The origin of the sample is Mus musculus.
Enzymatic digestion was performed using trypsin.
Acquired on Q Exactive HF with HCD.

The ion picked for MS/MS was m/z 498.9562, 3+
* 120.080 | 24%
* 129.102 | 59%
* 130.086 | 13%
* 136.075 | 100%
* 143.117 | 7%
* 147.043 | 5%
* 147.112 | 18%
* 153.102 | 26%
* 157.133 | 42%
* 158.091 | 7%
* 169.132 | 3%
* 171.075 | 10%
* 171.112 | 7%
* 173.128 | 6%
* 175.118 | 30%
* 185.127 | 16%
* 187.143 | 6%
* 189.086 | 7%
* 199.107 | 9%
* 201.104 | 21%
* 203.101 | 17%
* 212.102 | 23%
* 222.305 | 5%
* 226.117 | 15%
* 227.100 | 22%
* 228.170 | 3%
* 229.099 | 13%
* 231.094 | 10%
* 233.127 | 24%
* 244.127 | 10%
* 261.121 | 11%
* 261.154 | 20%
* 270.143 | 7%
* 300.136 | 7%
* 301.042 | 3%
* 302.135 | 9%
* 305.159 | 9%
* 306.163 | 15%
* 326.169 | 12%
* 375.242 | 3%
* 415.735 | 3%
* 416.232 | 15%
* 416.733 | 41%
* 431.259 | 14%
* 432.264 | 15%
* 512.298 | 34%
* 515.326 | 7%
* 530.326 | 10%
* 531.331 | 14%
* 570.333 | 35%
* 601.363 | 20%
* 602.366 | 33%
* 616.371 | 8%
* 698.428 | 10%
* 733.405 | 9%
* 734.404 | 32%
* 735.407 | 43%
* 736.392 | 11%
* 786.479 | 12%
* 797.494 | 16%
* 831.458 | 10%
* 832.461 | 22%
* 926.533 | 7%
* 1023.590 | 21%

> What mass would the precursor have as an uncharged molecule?
1493.847 Da. Working: subtract the proton mass 1.00728 from the m/z, then multiply by 3.

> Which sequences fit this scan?
ALSTVPEVKPQGLR
ID confidence: very strong

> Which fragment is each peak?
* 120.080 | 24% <?>
* 129.102 | 59% <?>
* 130.086 | 13% <?>
* 136.075 | 100% <?>
* 143.117 | 7% <?>
* 147.043 | 5% <?>
* 147.112 | 18% <?>
* 153.102 | 26% <?>
* 157.133 | 42% <a2>
* 158.091 | 7% <y1-NH3>
* 169.132 | 3% <?>
* 171.075 | 10% <?>
* 171.112 | 7% <?>
* 173.128 | 6% <?>
* 175.118 | 30% <y1>
* 185.127 | 16% <b2>
* 187.143 | 6% <?>
* 189.086 | 7% <?>
* 199.107 | 9% <?>
* 201.104 | 21% <?>
* 203.101 | 17% <?>
* 212.102 | 23% <?>
* 222.305 | 5% <?>
* 226.117 | 15% <?>
* 227.100 | 22% <?>
* 228.170 | 3% <?>
* 229.099 | 13% <?>
* 231.094 | 10% <?>
* 233.127 | 24% <?>
* 244.127 | 10% <?>
* 261.121 | 11% <?>
* 261.154 | 20% <?>
* 270.143 | 7% <?>
* 300.136 | 7% <?>
* 301.042 | 3% <?>
* 302.135 | 9% <?>
* 305.159 | 9% <?>
* 306.163 | 15% <?>
* 326.169 | 12% <?>
* 375.242 | 3% <?>
* 415.735 | 3% <?>
* 416.232 | 15% <?>
* 416.733 | 41% <?>
* 431.259 | 14% <?>
* 432.264 | 15% <?>
* 512.298 | 34% <y9++>
* 515.326 | 7% <?>
* 530.326 | 10% <?>
* 531.331 | 14% <?>
* 570.333 | 35% <y5>
* 601.363 | 20% <?>
* 602.366 | 33% <?>
* 616.371 | 8% <?>
* 698.428 | 10% <y6>
* 733.405 | 9% <?>
* 734.404 | 32% <?>
* 735.407 | 43% <?>
* 736.392 | 11% <?>
* 786.479 | 12% <?>
* 797.494 | 16% <y7>
* 831.458 | 10% <?>
* 832.461 | 22% <?>
* 926.533 | 7% <y8>
* 1023.590 | 21% <y9>